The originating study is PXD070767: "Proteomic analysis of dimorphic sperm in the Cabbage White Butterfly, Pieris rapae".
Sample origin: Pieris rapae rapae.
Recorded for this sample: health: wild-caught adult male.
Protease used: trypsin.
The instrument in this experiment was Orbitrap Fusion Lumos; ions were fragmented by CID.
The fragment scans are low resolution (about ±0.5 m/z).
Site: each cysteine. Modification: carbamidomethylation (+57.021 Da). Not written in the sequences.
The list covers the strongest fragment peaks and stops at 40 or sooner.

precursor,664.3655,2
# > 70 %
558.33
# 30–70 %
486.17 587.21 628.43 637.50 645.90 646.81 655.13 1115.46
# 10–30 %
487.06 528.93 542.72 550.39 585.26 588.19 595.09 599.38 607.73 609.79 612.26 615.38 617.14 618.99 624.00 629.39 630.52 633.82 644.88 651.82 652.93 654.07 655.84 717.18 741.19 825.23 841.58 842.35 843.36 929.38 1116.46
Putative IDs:
  IVWDNLTPEIK (confident)
Monoisotopic mass: 1326.7184 Da; Share of listed intensity explained: 42%; Backbone bonds with an ion: 5 of 10; Protein match: Metalloendopeptidase (PMACD_LOCUS3424, A0A821P9W8); Residues: 595-605; Neutral mass: 1326.716 Da; Residues whose order the peaks leave open: D4-L6, P8-K11
Marked peaks: 558.33: y9(2+), 486.17: y4, 1115.46: y9, 587.21: y5, 655.13: prec-H2O(2+), 842.35: b7, 1116.46: y9 isotope, 825.23: b7-NH3, 843.36: b7 isotope, 607.73: y10(2+), 741.19: b6, 929.38: y8, 588.19: y5 isotope